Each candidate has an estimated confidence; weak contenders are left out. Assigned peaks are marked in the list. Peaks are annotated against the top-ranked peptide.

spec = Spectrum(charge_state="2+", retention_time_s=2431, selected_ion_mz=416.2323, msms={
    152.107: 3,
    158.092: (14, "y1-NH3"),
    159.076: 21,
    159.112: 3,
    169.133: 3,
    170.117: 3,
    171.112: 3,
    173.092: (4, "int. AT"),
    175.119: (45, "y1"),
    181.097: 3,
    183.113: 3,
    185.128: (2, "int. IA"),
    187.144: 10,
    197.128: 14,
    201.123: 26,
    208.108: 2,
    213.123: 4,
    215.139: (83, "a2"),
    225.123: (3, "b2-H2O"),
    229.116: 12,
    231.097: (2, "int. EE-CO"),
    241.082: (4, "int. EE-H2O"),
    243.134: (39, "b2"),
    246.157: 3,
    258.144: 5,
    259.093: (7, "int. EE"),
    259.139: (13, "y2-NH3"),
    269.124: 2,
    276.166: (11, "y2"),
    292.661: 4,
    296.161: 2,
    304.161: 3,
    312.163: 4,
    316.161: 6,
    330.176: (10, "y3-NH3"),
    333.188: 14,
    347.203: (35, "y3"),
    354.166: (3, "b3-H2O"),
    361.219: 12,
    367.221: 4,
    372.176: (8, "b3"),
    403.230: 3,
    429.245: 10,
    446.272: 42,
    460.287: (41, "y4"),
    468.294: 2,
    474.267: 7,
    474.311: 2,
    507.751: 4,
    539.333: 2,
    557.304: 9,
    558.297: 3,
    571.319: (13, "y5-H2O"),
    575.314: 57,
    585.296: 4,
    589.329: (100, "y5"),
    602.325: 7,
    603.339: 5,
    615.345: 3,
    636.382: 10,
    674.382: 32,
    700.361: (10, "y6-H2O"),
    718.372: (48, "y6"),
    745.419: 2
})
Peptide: LEEIATR
Posterior probability: 99%
Mods: none
Theoretical neutral mass: 830.4498 Da
Error: +0.3 ppm
Bond coverage: 6 of 6
Neutral mass: 830.450 Da
Residues the ladder does not order: none

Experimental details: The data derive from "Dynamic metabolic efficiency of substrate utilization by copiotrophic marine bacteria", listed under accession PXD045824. Organisms in this study: Alteromonas macleodii and Ruegeria pomeroyi DSS-3. Experimental condition: strain: DSS-3; material: cells; medium: glucose + acetate. The peptides result from digestion with trypsin. Data were collected on Orbitrap Fusion.